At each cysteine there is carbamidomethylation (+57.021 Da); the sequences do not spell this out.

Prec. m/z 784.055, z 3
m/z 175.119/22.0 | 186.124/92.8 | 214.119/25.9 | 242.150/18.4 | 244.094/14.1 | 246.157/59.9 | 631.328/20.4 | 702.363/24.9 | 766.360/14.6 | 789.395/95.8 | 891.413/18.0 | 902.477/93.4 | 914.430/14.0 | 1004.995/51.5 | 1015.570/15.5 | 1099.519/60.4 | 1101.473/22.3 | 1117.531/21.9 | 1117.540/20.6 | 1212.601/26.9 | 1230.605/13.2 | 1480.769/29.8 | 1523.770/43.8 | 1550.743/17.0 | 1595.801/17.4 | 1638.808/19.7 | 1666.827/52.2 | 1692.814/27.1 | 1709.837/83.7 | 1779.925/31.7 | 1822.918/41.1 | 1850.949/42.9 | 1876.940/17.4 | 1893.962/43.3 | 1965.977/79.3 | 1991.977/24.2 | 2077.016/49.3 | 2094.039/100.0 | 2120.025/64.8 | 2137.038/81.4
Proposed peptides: {"QQRDAEQQAARAALEHAATER": "weak, 60%", "other": "weak, 40%"}
Fragment assignments: y1 (175.119), y17 (1822.918), y19 (2094.039), b15 (1666.827), y19-NH3 (2077.016)

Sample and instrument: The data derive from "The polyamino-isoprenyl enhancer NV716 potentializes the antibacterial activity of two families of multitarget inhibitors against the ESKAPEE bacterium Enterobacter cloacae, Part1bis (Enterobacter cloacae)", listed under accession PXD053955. Sample source (organism): Enterobacter cloacae. The sample: strain: ATCC 23355; material: cell lysate; extract: streptavidin enrichment of click-labelled proteins. The proteins had been digested by trypsin. Data acquired on Q Exactive Plus. Multiply charged fragments may be listed at their singly charged m/z, since the data were charge-deconvoluted.